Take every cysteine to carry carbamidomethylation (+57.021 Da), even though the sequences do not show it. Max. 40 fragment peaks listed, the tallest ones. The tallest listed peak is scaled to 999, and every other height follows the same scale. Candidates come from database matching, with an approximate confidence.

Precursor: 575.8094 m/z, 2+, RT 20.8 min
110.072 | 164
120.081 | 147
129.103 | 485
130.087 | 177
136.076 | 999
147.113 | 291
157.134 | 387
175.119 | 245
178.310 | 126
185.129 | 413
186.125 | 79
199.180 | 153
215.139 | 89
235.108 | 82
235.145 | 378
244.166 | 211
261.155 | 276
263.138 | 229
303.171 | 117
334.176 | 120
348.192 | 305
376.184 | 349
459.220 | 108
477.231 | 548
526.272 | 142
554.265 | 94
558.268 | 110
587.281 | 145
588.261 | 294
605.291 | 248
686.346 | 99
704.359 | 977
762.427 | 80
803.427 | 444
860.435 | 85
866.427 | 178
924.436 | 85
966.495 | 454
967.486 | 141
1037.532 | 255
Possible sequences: {"IAYVVQTN[+0.9840]GGK": "99%"}
Elemental formula: C51H83N13O17
Precursor mass error: +1.1 ppm
Matched intensity: 79%
Backbone bonds with an ion: 9 of 10
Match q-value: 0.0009
Precursor neutral mass: 1149.604 Da
Peak assignments: y1-H2O at 129.10, y1-NH3 at 130.09, immonium Y at 136.08, y1 at 147.11, a2 at 157.13, b2 at 185.13, y2-H2O at 186.13, int. AY at 235.11, int. YV-CO at 235.15, y3 at 261.16, int. YV at 263.14, int. AYV at 334.18, b3 at 348.19, y4 at 376.18, y5-H2O at 459.22, y5 at 477.23, y6-H2O at 587.28, y6-NH3 at 588.26, y6 at 605.29, y7-H2O at 686.35, y7 at 704.36, y8 at 803.43, y9 at 966.50, y10 at 1037.53

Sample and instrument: For digestion, trypsin was used. MS instrument: Orbitrap Fusion Lumos | fragmentation: HCD.